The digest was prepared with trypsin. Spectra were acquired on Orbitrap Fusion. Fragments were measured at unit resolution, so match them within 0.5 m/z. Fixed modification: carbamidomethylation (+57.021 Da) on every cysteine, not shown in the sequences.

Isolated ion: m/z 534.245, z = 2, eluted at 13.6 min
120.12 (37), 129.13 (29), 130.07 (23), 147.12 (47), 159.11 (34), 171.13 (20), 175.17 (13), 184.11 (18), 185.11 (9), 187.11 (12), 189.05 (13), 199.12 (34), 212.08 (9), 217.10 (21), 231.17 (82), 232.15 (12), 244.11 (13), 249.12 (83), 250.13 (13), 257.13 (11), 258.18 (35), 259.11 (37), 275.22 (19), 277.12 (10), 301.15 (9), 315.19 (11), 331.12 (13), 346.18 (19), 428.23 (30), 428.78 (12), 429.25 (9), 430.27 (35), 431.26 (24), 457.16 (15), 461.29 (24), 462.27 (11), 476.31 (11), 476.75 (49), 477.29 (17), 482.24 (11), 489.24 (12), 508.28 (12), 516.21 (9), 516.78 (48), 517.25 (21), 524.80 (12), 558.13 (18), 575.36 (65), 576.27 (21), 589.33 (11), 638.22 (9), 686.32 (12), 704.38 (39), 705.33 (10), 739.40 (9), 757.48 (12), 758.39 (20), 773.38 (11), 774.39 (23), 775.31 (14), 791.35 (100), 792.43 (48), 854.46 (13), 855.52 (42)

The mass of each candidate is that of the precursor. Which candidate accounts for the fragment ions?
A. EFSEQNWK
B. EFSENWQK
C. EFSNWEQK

Option B, EFSENWQK. For the b and y ions, the match counts are 5 for A, 7 for B and 5 for C.

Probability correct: 0.99
Annotated peaks: imm F (120.12), y1-H2O (129.13), y1 (147.12), imm W (159.11), a2 (249.12), y2-NH3 (258.18), b2-H2O (259.11), y2 (275.22), b2 (277.12), b3-H2O (346.18), y3 (461.29), y4 (575.36), y4 13C (576.27), b5-H2O (589.33), y5-H2O (686.32), y5 (704.38), y5 13C (705.33), y6-H2O (773.38), y6-NH3 (774.39), y6 (791.35), y6 13C (792.43)